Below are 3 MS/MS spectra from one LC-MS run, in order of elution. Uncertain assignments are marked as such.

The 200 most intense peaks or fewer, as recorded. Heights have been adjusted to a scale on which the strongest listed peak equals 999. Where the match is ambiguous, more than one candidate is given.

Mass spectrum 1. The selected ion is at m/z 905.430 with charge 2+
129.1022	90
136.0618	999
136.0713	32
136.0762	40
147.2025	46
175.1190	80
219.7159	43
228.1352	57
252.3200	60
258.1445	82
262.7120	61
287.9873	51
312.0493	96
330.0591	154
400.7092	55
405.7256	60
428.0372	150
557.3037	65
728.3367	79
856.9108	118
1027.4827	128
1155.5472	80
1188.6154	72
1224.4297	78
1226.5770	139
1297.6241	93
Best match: NGNNLAAQVEFESFNR
Reliability: fairly confident, 90%
Lower-ranked matches: none in contention
Peak annotations: 175.1190 y1, 1027.4827 y8, 1155.5472 y9, 1226.5770 y10, 1297.6241 y11

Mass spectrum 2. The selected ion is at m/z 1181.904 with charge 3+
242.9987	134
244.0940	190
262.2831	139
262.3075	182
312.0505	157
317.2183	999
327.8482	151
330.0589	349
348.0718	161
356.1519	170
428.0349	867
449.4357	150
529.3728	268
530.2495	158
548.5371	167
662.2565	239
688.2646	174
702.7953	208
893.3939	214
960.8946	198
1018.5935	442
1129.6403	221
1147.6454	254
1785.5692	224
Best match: SSATAEDMPDASFAGQQETFLNVQGFDAVLVAVK
Reliability: tentative, 60%
Lower-ranked matches: none in contention
Peak annotations: 317.2183 y3, 529.3728 y5, 662.2565 b7, 1018.5935 y10, 1129.6403 y11-NH3

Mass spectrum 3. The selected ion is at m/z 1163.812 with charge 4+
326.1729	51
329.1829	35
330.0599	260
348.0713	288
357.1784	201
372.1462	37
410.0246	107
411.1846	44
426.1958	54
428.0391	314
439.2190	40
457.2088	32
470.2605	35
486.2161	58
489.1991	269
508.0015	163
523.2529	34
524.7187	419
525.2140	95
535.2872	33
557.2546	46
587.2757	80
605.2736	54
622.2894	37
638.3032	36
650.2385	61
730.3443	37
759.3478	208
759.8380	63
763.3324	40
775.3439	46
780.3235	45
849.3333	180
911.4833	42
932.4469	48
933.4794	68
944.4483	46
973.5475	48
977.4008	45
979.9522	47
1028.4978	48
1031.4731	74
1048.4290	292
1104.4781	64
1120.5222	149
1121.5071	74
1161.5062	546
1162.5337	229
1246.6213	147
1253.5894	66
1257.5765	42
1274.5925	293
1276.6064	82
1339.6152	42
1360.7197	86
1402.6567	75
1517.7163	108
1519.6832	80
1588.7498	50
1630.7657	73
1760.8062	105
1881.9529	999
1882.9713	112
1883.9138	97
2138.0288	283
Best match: unknown

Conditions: Runs appear to be phosphoproteomic analyses (HAMMOC phosphopeptide enrichment) of Klebsiella pneumoniae and a magA-related sample. Phosphopeptide enrichment by HAMMOC; proteomics LC-MS/MS processed with MaxQuant. Digestion enzyme: trypsin.